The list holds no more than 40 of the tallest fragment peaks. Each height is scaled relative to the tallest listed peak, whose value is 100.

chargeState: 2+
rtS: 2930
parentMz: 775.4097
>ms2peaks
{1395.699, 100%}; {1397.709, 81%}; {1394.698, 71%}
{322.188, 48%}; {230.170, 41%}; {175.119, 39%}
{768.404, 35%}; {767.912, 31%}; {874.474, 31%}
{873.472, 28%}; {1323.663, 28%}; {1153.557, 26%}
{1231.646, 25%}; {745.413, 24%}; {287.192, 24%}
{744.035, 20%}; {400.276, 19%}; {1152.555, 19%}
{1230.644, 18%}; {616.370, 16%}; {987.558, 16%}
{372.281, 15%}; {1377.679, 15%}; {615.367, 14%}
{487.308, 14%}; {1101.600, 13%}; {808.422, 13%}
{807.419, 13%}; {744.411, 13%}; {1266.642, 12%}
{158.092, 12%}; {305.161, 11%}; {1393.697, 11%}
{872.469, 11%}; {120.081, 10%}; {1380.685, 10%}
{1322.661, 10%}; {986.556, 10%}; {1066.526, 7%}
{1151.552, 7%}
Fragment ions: 175.119 [y1 +R], 322.188 [y2 +F], 287.192 [b1 +[TMT6plex]-G], 400.276 [b2 +L], 487.308 [b3 +S], 615.367 [b4 +Q], 744.411 [b5 +E], 872.469 [b6 +Q], 158.092 [y1-NH3], 305.161 [y2-NH3], 372.281 [a2], 120.081 [immonium F], 230.170 [intact tag]
Plausible peptides:
1. [TMT6plex]-GLSQEQLNEFR | confident, 99%
Mods: a TMT 6/10/11-plex tag on the N-terminus
Molecular formula: C64[13C]4H109N18[15N]O22
Monoisotopic mass: 1548.8099 Da
Precursor mass error: -3.3 ppm
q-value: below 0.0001
Protein: Alpha-actinin-3 (Actn3, O88990)
Location: 755-765
Taxon: Mus musculus
Order taken from the database: L7-E9

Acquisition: The sample is from Mus musculus. Experimental condition: strain: C57BL/6J; material: quadriceps muscle; extract: TiO2 phosphopeptide enrichment (acetyl-lysine flow-through); sex: female; mixed groups: young, aged, aged + Corylin, pooled reference. Protease for the digest: trypsin. Analysis was carried out on Orbitrap Fusion Lumos.